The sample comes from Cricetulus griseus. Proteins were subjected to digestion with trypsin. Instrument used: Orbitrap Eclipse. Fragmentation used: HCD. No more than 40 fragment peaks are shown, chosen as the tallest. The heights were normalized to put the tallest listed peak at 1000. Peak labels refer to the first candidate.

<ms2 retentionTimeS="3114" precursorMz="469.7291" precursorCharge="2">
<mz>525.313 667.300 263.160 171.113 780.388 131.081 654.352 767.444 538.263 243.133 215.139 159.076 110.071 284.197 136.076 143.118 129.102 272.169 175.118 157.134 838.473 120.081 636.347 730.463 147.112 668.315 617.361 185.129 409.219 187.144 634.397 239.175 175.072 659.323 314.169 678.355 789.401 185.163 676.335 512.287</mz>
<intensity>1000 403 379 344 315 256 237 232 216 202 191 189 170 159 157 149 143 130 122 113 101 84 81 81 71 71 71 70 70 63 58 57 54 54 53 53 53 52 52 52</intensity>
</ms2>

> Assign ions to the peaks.
175.118 = y1+ +R, 409.219 = y3+ +FS, 538.263 = y4+ +E, 667.300 = y5+ +E, 780.388 = y6+ +L, 159.076 = b2+ +SA, 131.081 = a2+, 314.169 = int ALE, 120.081 = Imm-F

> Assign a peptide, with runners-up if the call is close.
SALEEFSR
Match probability: 99%
Likely interfering peptide: VAIEPGVPR/2 at m/z 469.28, with 171.113 = b2+, 272.169 = y2+, 284.197 = b3+, 525.313 = y5+, 654.352 = y6+, 767.444 = y7+, 838.473 = y8+